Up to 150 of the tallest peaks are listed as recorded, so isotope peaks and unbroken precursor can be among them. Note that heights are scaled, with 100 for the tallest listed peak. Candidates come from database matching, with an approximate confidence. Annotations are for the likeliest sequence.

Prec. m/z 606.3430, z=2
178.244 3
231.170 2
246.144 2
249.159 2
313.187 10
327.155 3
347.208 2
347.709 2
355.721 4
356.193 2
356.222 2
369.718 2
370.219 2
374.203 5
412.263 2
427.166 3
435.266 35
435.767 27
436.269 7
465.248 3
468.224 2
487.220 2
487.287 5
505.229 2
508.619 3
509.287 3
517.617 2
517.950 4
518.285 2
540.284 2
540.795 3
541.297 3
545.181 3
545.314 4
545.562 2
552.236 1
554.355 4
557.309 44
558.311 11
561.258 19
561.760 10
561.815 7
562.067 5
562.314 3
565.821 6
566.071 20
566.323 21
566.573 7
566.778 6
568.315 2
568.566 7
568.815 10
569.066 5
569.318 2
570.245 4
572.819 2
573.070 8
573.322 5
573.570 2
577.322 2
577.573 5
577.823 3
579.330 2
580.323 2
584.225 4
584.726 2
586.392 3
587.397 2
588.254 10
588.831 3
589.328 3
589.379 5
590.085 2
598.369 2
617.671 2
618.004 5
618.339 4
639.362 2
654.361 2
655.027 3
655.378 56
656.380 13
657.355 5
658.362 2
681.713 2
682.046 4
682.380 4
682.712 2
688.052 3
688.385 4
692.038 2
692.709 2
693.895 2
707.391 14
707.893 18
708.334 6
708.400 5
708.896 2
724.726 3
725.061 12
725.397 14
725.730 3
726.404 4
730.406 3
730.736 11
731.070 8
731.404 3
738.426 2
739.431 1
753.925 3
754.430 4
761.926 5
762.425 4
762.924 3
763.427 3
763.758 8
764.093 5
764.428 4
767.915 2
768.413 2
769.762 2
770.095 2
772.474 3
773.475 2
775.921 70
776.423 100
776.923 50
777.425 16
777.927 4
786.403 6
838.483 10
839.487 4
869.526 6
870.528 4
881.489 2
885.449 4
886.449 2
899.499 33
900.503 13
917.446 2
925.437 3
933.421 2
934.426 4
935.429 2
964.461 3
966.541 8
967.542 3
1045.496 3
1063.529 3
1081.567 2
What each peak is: y2 +NI at 246.144; y3 +Q at 374.203; y4 +L at 487.287; y6 +PA at 655.378; y8 +PF at 899.499; b3 +ALQ at 313.187; b5 +PF at 557.309; b6 +P at 654.361; b7 +A at 725.397; b8 +L at 838.483; b9 +Q at 966.541; y3-H2O at 356.193; y5-NH3 at 541.297; b5-NH3 at 540.284; b7-H2O at 707.391; b5+i at 558.311; y6+i at 656.380; b7-H2O+i at 708.400; b7+i at 726.404; b8+i at 839.487; y8+i at 900.503; b9+i at 967.542
Likeliest peptide: ALQPFPALQNI
Match confidence: high
Modifications: none; Elemental formula: C57H90N14O15; Theoretical neutral mass: 1210.6710 Da; Precursor mass error: +0.4 ppm; Share of listed intensity explained: 25%; Bond coverage: 6 of 10; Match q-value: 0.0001; Protein: TBC1 domain family member 2A (TBC1D2, Q9BYX2); Protein positions: 196-206; Protein's organism: Homo sapiens
Probably mixed in: EEVFPLAMNY [z=2] - y3 at 427.166; b4 at 505.229; y6 at 708.334; b7 at 786.403; b8 at 917.446

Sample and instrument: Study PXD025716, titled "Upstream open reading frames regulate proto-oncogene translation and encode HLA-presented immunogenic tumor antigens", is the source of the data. Source organism: Homo sapiens. The spectra come from peptides that were not subjected to protease digestion. These are CID spectra.